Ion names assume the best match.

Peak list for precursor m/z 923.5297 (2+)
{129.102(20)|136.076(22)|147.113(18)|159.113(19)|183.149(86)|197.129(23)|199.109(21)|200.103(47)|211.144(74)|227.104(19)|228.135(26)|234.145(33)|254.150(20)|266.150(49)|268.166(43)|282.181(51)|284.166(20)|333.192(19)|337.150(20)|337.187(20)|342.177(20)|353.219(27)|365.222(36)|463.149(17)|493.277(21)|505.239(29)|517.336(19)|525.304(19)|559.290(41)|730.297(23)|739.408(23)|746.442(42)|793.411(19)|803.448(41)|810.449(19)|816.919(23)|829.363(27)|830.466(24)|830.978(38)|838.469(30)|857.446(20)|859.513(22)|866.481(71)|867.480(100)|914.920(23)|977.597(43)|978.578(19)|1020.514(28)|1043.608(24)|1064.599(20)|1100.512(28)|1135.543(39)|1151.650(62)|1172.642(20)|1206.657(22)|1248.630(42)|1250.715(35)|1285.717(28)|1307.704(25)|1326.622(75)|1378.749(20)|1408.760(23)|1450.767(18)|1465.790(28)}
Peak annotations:
| m/z | ion |
|---|---|
| 977.597 | y9+ |
| 1064.599 | y10+ +S |
| 1151.650 | y11+ +S |
| 1250.715 | y12+ +V |
| 1465.790 | y15+ +GSA |
| 838.469 | y17++ +PL |
| 268.166 | b3+ +GLP |
| 525.304 | b6+ +LGS |
Proposed sequence: GLPLGSAVSSPVLFSPVGR[Label:13C(6)], 0.85; or SVPLAATSM[Oxidation]LITQGLISK, 0.10
Molecular formula: C78[13C]6H138N22O24; Precursor mass error: -0.4 ppm; Matched intensity: 14%; Protein match: Nuclear pore complex protein Nup133 (NUP133, Q8WUM0); Taxon: Homo sapiens; Measured neutral mass: 1845.045 Da; Order not shown by the fragments: G1-L2, G5-S6, P11-R19

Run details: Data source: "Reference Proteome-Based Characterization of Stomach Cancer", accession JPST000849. Source species: Homo sapiens. Conditions of this sample: strain: SNU-1; material: cells; health: stomach cancer; fraction: fraction 7. The digesting enzyme was trypsin. Spectra were recorded on Q Exactive using HCD fragmentation.